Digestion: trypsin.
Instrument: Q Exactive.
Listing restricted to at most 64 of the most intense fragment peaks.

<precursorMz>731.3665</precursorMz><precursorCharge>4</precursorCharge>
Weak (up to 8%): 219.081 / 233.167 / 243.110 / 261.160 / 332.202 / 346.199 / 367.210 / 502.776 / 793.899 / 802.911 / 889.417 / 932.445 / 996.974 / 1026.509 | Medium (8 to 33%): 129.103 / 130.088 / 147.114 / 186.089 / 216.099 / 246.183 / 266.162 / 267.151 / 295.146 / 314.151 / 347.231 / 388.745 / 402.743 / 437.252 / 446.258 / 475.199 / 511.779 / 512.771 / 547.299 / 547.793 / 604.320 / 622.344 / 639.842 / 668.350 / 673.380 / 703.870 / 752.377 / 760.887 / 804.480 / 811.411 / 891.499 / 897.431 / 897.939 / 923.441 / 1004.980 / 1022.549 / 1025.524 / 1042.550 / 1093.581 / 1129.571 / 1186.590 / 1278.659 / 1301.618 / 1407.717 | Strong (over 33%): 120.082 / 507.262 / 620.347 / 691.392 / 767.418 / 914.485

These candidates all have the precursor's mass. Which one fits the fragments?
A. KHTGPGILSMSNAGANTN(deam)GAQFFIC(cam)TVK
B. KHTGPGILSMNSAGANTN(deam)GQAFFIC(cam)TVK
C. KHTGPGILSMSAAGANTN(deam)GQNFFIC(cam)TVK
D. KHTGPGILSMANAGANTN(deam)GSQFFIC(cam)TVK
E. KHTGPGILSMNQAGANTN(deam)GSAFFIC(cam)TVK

The peptide is KHTGPGILSMANAGANTN(deam)GSQFFIC(cam)TVK (D). In terms of matched b and y ions, the counts are 19 for A, 18 for B, 18 for C, 32 for D and 21 for E.

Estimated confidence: firm, 98%
Peak identities:
y6 767.42
Imm-F 120.08
y7 914.49
y4 507.26
y5 620.35
b7 691.39
int(NT) 216.10
y3 347.23
y1 147.11
b16^2+ 760.89
b15^2+ 703.87
b13^2+ 639.84
b12^2+ 604.32
y8 1042.55
b8 804.48
int(AN) 186.09
b14^2+ 668.35
y8-NH3 1025.52
b2 266.16
int(FF-CO) 267.15
b11 1093.58
b9 891.50
y2 246.18
b21^2+ 1004.98
y1-H2O 129.10
b17^2+ 811.41
y11 1301.62
b19^2+ 13C 897.94
y8-H2O^2+ 512.77
b10^2+ 511.78
y9 1129.57
b11^2+ 547.30
b8^2+ 402.74
b9^2+ 446.26
y1-NH3 130.09
int(FF) 295.15
b9-H2O^2+ 437.25
b7-H2O 673.38
b10 1022.55
b19^2+ 897.43
y10 1186.59
b16-NH3^2+ 752.38
b13 1278.66
int(SM) 219.08
b20-NH3^2+ 932.45
int(FI-CO) 233.17
b17-NH3^2+ 802.91
b3 367.21
b7^2+ 346.20
b10-H2O^2+ 502.78
int(FI) 261.16
int(NAG) 243.11